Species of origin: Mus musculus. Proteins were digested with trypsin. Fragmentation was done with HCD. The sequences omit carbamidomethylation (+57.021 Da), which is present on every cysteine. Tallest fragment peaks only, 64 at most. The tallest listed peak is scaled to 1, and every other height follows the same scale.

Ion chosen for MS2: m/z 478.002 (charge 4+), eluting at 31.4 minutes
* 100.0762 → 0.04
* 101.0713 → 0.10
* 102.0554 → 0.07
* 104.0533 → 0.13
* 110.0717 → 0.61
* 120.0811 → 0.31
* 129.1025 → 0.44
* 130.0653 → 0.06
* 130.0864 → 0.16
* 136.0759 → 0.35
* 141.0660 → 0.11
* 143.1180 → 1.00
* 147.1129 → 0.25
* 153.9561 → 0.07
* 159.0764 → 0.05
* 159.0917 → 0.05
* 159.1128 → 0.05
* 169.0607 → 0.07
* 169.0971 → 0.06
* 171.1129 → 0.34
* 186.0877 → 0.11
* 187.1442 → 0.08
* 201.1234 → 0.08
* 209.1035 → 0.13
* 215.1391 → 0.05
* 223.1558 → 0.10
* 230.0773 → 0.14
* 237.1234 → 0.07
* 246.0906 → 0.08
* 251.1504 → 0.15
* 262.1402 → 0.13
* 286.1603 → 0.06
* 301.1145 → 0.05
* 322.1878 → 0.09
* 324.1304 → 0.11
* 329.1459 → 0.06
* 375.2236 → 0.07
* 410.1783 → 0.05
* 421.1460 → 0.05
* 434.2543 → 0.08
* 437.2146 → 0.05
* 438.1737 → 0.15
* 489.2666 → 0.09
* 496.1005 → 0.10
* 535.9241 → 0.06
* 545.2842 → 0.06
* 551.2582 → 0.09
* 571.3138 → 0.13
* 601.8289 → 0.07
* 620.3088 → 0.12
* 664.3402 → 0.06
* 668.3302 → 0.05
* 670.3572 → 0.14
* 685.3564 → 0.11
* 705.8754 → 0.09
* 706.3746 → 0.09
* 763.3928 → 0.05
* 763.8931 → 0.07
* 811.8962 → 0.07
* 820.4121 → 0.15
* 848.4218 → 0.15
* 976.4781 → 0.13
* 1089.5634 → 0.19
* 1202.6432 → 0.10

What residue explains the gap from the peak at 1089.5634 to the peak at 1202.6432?
The gap equals 113.0798 and corresponds to leucine or isoleucine (L/I), which has a residue mass of 113.0841.

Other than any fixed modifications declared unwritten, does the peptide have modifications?
None to report.

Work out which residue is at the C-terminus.
K, that is, lysine.

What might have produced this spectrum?
VAVNDAHLLQYNHRMK, probability 0.99

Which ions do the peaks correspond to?
- 101.0713: Imm-Q
- 104.0533: Imm-M
- 110.0717: Imm-H
- 129.1025: y1-H2O+
- 130.0864: y1-NH3+
- 136.0759: Imm-Y
- 143.1180: a2+
- 147.1129: y1+
- 171.1129: b2+
- 209.1035: int AH
- 223.1558: int HL-CO
- 230.0773: int ND
- 251.1504: int HL
- 286.1603: y4++
- 301.1145: int NDA
- 322.1878: int AHL
- 324.1304: int DAH
- 329.1459: int VND
- 434.2543: y3+
- 437.2146: int DAHL
- 438.1737: int NDAH
- 545.2842: y8++
- 571.3138: y4+
- 601.8289: y9++
- 668.3302: y5-NH3+
- 670.3572: y10++
- 685.3564: y5+
- 705.8754: y11++
- 706.3746: y11++ M+1
- 763.3928: y12++
- 763.8931: y12++ M+1
- 811.8962: y13-NH3++
- 820.4121: y13++
- 848.4218: y6+
- 976.4781: y7+
- 1089.5634: y8+
- 1202.6432: y9+

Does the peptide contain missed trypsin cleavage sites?
The count is 1, after R14.

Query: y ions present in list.
y1, y3, y4, y5, y6, y7, y8, y9, y10, y11, y12 and y13.

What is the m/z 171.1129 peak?
At m/z 171.1129 the ion is b2+, which denotes the first 2 residues (VA), charge 1+.

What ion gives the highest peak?
The peak at m/z 143.1180 comes from a2+, that is, the first 2 residues (VA), charge 1+, minus CO.